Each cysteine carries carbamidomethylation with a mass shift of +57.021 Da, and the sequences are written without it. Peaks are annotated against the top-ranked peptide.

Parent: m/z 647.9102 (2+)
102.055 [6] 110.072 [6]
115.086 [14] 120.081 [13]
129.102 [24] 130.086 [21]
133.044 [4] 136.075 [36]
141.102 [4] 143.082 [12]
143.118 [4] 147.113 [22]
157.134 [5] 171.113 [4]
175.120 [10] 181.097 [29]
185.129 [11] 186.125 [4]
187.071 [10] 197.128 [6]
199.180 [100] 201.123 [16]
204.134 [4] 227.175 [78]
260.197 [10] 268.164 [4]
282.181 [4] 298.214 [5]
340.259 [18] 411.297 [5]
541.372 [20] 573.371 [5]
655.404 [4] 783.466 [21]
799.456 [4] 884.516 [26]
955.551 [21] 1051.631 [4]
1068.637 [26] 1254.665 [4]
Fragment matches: 199.180 (a2), 227.175 (b2), 1068.637 (y11), 884.516 (y9), 129.102 (y1-H2O), 147.113 (y1), 130.086 (y1-NH3), 955.551 (y10), 783.466 (y8), 541.372 (y5), 340.259 (b3), 185.129 (internal-LA), 260.197 (y2), 157.134 (internal-LA-CO), 298.214 (internal-ILA), 411.297 (b4), 282.181 (internal-PAL), 655.404 (y6), 1051.631 (y11-NH3)
Putative peptide: IILATGANPALIK (confidence 0.99)
PTMs: none
Molecular formula: C60H107N15O16
Calculated monoisotopic mass: 1293.8020 Da
Precursor mass error: +3.0 ppm
Intensity explained: 68%
Cleavages seen: 8 of 12
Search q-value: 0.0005
Measured neutral mass: 1293.806 Da

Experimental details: Experimental condition: organism: Helicobacter pylori. Digestion was done with trypsin.